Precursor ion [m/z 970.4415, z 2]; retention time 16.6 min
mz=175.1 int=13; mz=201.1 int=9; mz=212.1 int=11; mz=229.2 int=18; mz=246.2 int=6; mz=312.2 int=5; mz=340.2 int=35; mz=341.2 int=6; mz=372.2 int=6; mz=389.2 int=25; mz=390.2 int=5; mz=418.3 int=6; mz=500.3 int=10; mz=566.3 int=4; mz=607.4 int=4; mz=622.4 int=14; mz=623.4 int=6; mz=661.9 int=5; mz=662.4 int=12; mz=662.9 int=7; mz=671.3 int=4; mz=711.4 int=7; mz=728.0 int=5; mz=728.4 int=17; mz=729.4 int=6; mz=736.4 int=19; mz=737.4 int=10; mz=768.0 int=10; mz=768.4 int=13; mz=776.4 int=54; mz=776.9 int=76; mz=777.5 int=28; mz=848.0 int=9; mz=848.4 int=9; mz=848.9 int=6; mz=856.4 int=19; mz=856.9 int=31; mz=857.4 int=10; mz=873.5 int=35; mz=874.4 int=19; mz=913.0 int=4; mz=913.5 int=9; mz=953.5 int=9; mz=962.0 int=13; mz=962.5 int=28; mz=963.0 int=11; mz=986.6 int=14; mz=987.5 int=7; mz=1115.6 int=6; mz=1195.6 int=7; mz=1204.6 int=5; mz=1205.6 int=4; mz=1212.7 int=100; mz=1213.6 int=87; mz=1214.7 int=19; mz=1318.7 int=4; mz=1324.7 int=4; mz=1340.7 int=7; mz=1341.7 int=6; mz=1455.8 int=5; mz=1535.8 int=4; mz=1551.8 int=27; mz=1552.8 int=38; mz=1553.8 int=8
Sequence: DLC(cam)PNQPEIHNGFQDR (0.99)
Elemental formula: C81H122N26O28S | Calculated monoisotopic mass: 1938.8643 Da | Explained intensity: 58% | Protein: AAA ATPase containing von Willebrand factor type A (VWA) domain (Nmar_1528, A9A4X0) | Order not shown by the fragments: G12-F13, Q14-D15
Assigned peaks: 175.1 is y1, 201.1 is a2, 212.1 is b2-17, 229.2 is b2, 372.2 is b3-17, 389.2 is b3, 390.2 is b3 iso1, 418.3 is y3, 622.4 is y5, 623.4 is y5 iso1, 661.9 is y11-18^2, 711.4 is b6-17, 728.0 is y12^2, 728.4 is b6, 729.4 is b6 iso1, 736.4 is y6, 737.4 is y6 iso1, 776.4 is y13^2, 856.4 is y7-17 or y14^2, 873.5 is y7, 874.4 is y7 iso1, 913.0 is y15^2, 986.6 is y8, 987.5 is y8 iso1, 1115.6 is y9, 1195.6 is y10-17, 1204.6 is b10, 1205.6 is b10 iso1, 1212.7 is y10, 1213.6 is y10 iso1, 1318.7 is b11, 1340.7 is y11, 1341.7 is y11 iso1, 1551.8 is y13

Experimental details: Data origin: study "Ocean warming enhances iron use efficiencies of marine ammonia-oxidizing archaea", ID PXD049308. The sample analysed here came from Nitrosopumilus maritimus SCM1. Conditions of this sample: strain: SCM1; material: whole cells; medium: trace metal clean medium with 1 mM ammonia. The digesting enzyme was trypsin. These spectra were measured on Orbitrap Fusion. Fragments were measured at unit resolution, so match them within 0.5 m/z.